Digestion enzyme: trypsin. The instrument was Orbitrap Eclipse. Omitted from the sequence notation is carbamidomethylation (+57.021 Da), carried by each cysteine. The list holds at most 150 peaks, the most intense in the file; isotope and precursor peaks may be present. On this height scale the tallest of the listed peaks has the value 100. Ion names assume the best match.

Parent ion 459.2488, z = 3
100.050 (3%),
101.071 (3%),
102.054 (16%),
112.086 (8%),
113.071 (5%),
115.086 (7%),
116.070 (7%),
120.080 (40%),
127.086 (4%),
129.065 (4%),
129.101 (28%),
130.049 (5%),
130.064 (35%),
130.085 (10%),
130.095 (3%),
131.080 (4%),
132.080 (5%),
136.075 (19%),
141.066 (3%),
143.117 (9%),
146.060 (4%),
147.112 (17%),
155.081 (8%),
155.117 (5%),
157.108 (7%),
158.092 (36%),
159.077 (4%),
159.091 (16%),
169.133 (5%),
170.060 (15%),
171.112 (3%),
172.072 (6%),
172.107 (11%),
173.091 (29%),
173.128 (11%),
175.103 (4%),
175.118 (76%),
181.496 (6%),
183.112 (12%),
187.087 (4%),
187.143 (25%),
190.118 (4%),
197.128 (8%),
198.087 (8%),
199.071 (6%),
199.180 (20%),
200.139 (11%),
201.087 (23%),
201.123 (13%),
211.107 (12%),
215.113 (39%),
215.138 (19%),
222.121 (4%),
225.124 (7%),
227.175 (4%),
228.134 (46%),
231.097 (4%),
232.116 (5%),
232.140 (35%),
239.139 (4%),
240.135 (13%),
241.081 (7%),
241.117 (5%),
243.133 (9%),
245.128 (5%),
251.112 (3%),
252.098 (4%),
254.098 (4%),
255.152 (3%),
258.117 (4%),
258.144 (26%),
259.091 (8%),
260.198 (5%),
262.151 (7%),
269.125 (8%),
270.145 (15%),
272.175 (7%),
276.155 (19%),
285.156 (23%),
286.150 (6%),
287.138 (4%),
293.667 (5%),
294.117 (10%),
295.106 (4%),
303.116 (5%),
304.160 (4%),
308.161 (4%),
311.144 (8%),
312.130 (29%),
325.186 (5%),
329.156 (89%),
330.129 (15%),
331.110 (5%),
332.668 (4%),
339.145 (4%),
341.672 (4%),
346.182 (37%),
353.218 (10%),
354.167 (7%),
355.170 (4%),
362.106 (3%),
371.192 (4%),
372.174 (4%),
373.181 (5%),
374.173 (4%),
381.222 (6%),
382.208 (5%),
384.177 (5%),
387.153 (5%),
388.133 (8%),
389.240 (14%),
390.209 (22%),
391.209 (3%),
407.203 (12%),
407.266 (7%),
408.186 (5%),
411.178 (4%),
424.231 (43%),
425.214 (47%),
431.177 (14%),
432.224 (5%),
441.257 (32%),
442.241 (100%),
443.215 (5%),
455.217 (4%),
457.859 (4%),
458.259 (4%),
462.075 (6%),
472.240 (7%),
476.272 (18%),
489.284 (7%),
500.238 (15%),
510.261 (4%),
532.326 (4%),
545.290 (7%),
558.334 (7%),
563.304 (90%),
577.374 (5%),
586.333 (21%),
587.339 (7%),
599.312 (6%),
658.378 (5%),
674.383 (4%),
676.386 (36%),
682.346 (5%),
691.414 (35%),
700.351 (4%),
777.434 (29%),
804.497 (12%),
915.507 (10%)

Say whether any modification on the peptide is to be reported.
No, none to report.

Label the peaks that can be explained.
147.112 is y1 +K, 276.155 is y2 +E, 389.240 is y3 +I, 476.272 is y4 +S, 563.304 is y5 +S, 676.386 is y6 +L, 777.434 is y7 +T, 201.087 is b2 +AE, 330.129 is b3 +E, 443.215 is b4 +L, 500.238 is b5 +G, 700.351 is b7 +VT, 129.101 is y1-H2O, 130.085 is y1-NH3, 258.144 is y2-H2O, 458.259 is y4-H2O, 545.290 is y5-H2O, 658.378 is y6-H2O, 915.507 is y9-H2O, 682.346 is b7-H2O, 173.091 is a2, 472.240 is a5, 354.167 is internal EEL-H2O, 372.174 is internal EEL, 102.054 is Imm-E, 355.170 is internal EEL-H2O iso1

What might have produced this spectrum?
AEELGVTLSSIEK
Match probability: 0.99
Competing matches: none

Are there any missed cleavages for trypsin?
No site was missed.

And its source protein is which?
Uncharacterized protein (KIW84_072900, A0A9D4ZXX7, Pisum sativum), residues 100 to 112.